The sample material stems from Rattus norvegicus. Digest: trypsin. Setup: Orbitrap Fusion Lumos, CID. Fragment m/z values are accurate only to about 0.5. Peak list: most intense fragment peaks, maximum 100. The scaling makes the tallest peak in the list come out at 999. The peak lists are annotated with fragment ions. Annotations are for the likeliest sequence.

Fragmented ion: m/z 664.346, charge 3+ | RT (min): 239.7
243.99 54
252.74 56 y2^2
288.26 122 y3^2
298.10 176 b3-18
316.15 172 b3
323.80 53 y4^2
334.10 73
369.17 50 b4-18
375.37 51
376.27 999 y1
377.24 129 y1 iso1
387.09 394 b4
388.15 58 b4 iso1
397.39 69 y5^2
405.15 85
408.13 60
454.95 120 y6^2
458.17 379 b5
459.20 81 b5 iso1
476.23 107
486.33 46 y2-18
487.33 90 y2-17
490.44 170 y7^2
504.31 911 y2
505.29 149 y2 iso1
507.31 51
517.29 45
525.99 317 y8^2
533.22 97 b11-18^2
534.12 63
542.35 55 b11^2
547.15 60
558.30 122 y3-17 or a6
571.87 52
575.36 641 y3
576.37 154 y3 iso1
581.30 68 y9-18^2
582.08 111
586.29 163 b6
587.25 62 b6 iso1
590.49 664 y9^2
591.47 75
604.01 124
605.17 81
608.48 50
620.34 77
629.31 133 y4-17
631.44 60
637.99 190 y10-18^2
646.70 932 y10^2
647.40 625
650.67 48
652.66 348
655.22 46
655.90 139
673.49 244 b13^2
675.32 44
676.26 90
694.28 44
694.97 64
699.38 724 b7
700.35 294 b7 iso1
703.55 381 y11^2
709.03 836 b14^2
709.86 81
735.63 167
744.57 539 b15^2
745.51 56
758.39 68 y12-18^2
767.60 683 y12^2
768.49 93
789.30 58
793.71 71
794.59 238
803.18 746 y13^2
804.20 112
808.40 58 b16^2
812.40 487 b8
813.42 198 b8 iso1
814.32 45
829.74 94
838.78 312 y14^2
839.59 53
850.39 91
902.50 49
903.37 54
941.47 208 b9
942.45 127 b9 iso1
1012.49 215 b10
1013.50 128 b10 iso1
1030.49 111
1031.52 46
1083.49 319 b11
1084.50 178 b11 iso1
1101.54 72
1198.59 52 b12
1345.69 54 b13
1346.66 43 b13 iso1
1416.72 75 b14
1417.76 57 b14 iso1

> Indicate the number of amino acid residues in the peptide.
17 residues long.

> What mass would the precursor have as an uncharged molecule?
Applying (m/z − 1.00728) × 3 yields 1990.016 Da.

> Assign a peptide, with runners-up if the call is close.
{"(ac)-GSEAAQLLEAADFAAQK(tmt)": "confident, 99%"}

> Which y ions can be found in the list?
y1, y2, y3, y4, y5, y6, y7, y8, y9, y10, y11, y12, y13 and y14.

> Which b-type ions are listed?
b3, b4, b5, b6, b7, b8, b9, b10, b11, b12, b13, b14, b15 and b16.

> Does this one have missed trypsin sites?
Missed cleavages: none.

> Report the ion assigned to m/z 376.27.
That's y1 at m/z 376.27, in other words the last residue (K), charge 1+.